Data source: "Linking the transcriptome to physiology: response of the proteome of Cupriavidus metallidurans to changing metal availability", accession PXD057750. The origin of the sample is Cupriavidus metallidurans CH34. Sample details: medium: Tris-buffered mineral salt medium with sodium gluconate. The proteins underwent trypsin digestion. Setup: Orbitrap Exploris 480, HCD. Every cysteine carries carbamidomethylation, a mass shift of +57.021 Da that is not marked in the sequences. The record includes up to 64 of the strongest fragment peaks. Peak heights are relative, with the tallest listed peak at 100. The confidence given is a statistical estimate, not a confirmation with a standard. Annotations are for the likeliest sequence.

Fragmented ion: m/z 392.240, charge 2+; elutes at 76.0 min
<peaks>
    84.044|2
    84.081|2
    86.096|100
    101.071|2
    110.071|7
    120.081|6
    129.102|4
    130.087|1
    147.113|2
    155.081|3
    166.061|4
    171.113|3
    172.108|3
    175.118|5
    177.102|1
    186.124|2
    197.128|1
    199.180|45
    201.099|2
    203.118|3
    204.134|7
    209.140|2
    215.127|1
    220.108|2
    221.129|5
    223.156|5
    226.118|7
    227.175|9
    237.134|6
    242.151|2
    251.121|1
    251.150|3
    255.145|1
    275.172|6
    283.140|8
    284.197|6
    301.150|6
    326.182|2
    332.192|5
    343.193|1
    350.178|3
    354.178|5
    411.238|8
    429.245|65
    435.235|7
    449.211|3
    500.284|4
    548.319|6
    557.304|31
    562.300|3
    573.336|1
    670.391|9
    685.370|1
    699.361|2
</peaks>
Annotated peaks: y1 = 147.113; y2 = 204.134; y3 = 275.172; y4 = 332.192; y5 = 429.245; y5^2 = 215.127; y6 = 500.284; y7 = 557.304; y8 = 670.391; b2 = 227.175; b3 = 284.197; y1-H2O = 129.102; y1-NH3 = 130.087; y2-H2O = 186.124; a2 = 199.180; int. PG = 155.081; int. LG = 171.113; int. GAP = 226.118; int. LGA = 242.151; int. GAPG = 283.140; Imm-K-NH3 = 84.081; Imm-L/I = 86.096
Proposed sequence: LLGAPGAGK
Certainty: near certain
Modified residues: none | Elemental formula: C35H62N10O10 | Matched intensity: 75% | Backbone bonds with an ion: 8 of 8 | From protein: Adenylate kinase (adk, Q1LR08) | Cleavage: one end was not made by the enzyme | Stretches of unproven order: none